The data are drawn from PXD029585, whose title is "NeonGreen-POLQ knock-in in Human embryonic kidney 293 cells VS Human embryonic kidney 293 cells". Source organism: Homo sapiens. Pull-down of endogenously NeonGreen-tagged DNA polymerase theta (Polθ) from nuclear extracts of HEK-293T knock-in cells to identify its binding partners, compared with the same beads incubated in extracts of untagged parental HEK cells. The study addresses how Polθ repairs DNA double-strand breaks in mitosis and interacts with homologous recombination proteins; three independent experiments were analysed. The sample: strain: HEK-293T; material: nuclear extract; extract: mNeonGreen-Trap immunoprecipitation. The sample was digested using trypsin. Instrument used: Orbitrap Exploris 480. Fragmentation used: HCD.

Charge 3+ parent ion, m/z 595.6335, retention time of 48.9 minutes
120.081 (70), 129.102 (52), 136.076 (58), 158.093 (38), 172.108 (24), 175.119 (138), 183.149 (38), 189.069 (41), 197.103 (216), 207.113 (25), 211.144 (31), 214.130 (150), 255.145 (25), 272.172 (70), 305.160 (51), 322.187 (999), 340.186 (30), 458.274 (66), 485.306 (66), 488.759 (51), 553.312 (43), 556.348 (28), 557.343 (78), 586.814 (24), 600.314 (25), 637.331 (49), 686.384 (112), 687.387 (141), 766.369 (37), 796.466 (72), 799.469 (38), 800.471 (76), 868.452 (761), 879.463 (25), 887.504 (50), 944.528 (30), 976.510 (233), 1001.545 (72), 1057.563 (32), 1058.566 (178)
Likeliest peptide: KGWLDQEDQEAPLQK (60%); else something else (40%)
Precursor neutral mass: 1783.879 Da
Identified fragments: 129.102 y1-H2O, 485.306 y4, 556.348 y5, 600.314 b5
Likely interfering peptide: MGGGSIEVSVPR, 2+, precursor 594.81. Ions: 175.119 y1, 189.069 b2, 272.172 y2, 458.274 y4, 557.343 y5, 686.384 y6, 799.469 y7, 1057.563 y11